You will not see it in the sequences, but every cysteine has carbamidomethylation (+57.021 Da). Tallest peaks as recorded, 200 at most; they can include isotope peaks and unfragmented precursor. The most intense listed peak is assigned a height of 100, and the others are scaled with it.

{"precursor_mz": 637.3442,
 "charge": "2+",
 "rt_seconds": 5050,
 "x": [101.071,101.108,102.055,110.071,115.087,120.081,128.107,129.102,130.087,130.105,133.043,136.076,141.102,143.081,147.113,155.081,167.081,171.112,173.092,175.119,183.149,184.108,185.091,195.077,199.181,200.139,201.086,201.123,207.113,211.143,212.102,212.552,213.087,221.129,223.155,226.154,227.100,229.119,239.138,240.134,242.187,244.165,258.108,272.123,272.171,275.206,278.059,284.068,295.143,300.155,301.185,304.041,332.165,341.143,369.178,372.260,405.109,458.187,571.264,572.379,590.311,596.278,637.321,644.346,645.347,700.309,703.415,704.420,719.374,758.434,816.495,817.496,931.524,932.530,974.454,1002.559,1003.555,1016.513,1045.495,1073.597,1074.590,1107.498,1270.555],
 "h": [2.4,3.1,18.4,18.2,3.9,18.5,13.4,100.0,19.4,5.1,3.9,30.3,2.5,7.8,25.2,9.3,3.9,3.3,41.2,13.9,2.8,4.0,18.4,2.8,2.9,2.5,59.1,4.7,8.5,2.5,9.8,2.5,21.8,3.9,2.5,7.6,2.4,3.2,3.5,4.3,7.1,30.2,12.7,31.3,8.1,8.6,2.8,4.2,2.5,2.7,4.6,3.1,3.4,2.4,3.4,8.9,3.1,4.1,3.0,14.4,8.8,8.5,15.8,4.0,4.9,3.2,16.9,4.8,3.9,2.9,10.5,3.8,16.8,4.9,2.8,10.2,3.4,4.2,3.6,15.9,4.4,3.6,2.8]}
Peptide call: AEAADLMSLKPK (confident, 99%)
Mods: none; Calculated mass: 1272.6748 Da; Share of listed intensity explained: 57%; Protein match: Peroxiredoxin-like 2A (Prxl2a, Q9CYH2); Measured neutral mass: 1272.674 Da
Ions assigned: immonium K 101.11 | immonium E 102.06 | y1-H2O 129.10 | y1-NH3 130.09 | y1-H2O+i 130.11 | y1 147.11 | a2 173.09 | b2 201.09 | y2-H2O 226.15 | y2 244.17 | int. AAD 258.11 | b3 272.12 | int. ADL 300.16 | int. LMS 332.17 | y3 372.26 | b5 458.19 | b6 571.26 | y5 572.38 | y6 703.42 | y6+i 704.42 | y7 816.50 | y7+i 817.50 | y8 931.52 | y8+i 932.53 | y9 1002.56 | y9+i 1003.56 | y10 1073.60

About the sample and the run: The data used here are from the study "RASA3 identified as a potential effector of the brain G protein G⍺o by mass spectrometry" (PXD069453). The sample was prepared from Mus musculus. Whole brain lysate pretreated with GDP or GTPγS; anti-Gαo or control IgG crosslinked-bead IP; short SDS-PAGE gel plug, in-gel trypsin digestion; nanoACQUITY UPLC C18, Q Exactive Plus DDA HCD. Sample conditions: material: whole brain lysate immunoprecipitate; treatment: anti-Gαo IP, GTPγS; dose: 100 µM nucleotide; extract: gel plug in-gel tryptic digest. Enzymatic digestion was performed using trypsin. The mass spectrometer used for acquisition was Q Exactive Plus.